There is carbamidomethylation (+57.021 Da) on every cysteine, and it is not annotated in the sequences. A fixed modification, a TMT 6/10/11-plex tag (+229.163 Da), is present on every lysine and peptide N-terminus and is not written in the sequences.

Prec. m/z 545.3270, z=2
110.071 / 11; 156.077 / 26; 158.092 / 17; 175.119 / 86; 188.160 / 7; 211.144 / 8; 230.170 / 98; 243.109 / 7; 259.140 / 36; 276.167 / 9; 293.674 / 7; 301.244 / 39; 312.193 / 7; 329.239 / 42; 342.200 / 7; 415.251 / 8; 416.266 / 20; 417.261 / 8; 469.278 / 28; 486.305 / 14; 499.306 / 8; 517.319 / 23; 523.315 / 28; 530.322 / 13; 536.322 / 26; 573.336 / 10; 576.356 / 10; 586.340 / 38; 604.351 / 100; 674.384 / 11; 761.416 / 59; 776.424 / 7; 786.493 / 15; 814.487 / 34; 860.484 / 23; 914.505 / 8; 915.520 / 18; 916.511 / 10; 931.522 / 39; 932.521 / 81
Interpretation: VSTSPLTR 0.99
Modified residues: only the fixed ones
Matched intensity: 71%
Bonds covered: 6 of 7
From protein: Thioredoxin-related transmembrane protein 2 (Tmx2, Q9D710)
Location: 208-215
Residues the ladder does not order: P5-L6
What each peak is: y1-NH3+ (158.092) | y1+ (175.119) | internal PL (211.144) | intact tag (230.170) | y2-NH3+ (259.140) | y2+ (276.167) | a1+ (301.244) | internal PLT (312.193) | b1+ (329.239) | b2+ (416.266) | y4-NH3+ (469.278) | y4+ (486.305) | b3-H2O+ (499.306) | b3+ (517.319) | parent-H2O++ (536.322) | y5+ (573.336) | a4+ (576.356) | b4-H2O+ (586.340) | b4+ (604.351) | y6+ (674.384) | y7+ (761.416) | a6+ (786.493) | b6+ (814.487)

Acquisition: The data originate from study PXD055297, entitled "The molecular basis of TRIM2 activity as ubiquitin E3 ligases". The study covers Homo sapiens and Mus musculus. Sample details: method: TMT isobaric labelling, high pH reversed-phase fractionation, nanoLC-MS/MS DDA; fraction: fraction 10. The digesting enzyme was trypsin. Fragmentation mode: HCD.